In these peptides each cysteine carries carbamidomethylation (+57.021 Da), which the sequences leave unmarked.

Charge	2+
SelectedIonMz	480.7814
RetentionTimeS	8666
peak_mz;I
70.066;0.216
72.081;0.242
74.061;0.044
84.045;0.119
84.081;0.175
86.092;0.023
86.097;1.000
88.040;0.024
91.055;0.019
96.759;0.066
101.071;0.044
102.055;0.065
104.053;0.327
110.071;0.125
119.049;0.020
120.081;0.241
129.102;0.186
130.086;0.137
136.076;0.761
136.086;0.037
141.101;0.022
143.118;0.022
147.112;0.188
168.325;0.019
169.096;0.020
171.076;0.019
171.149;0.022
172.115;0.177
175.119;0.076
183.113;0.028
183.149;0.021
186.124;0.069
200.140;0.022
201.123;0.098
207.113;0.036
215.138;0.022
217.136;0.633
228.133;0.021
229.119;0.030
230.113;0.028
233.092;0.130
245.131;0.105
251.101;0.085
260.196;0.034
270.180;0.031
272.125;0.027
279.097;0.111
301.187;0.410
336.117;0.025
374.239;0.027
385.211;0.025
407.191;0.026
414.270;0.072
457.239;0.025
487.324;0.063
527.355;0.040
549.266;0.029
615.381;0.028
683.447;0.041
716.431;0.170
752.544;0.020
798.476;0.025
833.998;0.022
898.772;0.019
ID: MLTQLNIK (confident, 99%)
Molecular formula: C42H77N11O12S | Mass error: +0.9 ppm | Matched intensity: 47% | Backbone bonds with an ion: 6 of 7 | Protein: Tr-type G domain-containing protein (TRIADDRAFT_37398, B3RSP1) | Order taken from the database: M1-L2
Interpreted peaks:
m/z 74.061: Imm-T
m/z 84.045: Imm-Q-NH3
m/z 84.081: Imm-K-NH3
m/z 86.097: Imm-L/I
m/z 101.071: Imm-Q
m/z 104.053: Imm-M
m/z 129.102: y1-H2O
m/z 130.086: y1-NH3
m/z 147.112: y1
m/z 217.136: a2
m/z 245.131: b2
m/z 260.196: y2
m/z 374.239: y3
m/z 457.239: int. TQLN
m/z 487.324: y4
m/z 615.381: y5
m/z 716.431: y6
Probable co-eluting peptide: YDGVILPGK (2+), giving b2 279.097, y3 301.187, b3 336.117, y4 414.270, y5 527.355, y7 683.447, y8 798.476

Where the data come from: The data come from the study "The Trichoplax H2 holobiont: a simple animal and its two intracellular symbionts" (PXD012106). The sample was taken from Trichoplax sp. H2. Digestion of the proteins employed trypsin. Spectra were acquired by HCD fragmentation; the instrument was Q Exactive.